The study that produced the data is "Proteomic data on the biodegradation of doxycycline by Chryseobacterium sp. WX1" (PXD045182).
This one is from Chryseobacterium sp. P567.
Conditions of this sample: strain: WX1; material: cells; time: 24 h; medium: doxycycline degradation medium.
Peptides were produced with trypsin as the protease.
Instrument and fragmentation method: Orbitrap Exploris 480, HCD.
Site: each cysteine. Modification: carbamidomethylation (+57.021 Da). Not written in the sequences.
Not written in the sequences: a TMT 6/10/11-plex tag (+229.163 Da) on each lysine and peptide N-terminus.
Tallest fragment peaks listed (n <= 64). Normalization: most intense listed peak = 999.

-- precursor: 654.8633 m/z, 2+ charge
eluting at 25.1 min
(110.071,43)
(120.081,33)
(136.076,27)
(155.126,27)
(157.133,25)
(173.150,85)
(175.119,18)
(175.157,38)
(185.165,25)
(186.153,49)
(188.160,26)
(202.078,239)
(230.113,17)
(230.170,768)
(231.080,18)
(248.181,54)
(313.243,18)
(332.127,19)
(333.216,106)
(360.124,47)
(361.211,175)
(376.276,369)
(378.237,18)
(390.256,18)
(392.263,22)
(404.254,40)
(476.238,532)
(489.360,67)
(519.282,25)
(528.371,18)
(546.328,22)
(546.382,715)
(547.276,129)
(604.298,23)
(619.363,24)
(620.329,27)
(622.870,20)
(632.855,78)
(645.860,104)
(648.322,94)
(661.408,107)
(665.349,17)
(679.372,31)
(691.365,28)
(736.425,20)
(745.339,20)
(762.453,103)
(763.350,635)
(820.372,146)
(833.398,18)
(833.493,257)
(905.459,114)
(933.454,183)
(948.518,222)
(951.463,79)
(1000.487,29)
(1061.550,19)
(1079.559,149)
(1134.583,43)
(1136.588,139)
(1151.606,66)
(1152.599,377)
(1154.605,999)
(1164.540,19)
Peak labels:
230.17,tag ion
333.22,a1
361.21,b1
376.28,y1
476.24,b2
489.36,y2
519.28,a3
528.37,y3-H2O
546.38,y3
547.28,b3
620.33,a4
645.86,prec-H2O++
648.32,b4
661.41,y4
745.34,b5-H2O
762.45,y5
763.35,b5
820.37,b6
833.49,y6
905.46,a7
933.45,b7
948.52,y7
Sequence: MDATDGLK 99%
Modifications: only the fixed ones
Error: -3.1 ppm
Explained intensity: 61%
Bonds covered: 7 of 7